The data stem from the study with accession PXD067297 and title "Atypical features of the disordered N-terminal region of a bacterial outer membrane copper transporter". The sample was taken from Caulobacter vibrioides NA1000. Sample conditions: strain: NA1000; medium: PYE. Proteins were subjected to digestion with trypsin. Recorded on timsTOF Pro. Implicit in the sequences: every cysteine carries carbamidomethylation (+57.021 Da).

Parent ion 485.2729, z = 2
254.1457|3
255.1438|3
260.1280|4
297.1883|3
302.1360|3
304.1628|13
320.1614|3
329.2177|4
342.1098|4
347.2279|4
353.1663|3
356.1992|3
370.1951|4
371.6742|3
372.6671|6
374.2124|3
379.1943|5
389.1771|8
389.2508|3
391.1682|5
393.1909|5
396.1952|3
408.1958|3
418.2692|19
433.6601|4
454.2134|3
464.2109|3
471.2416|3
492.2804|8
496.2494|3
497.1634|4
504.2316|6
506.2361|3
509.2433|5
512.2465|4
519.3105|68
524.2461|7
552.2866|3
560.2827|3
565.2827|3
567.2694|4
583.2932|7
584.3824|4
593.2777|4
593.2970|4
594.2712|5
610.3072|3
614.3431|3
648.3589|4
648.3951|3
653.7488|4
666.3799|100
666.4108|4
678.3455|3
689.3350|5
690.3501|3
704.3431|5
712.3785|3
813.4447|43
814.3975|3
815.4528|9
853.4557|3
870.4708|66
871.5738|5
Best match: VGFFTASIK
Reliability: almost certain
Modifications: none
Molecular formula: C47H72N10O12
Calculated monoisotopic mass: 968.5331 Da
Protein match: Elongation factor 4 (lepA, B8H2Z7)
Location: 260-268
Organism: Caulobacter vibrioides
Termini: one end was not made by the enzyme
Order taken from the database: S7-K9
Marked peaks:
b3: 304.1628
internal FTA: 320.1614
y3-H2O: 329.2177
y3: 347.2279
y4: 418.2692
y5: 519.3105
b5: 552.2866
y6-H2O: 648.3589
y6: 666.3799
y7: 813.4447
y8-NH3: 853.4557
y8: 870.4708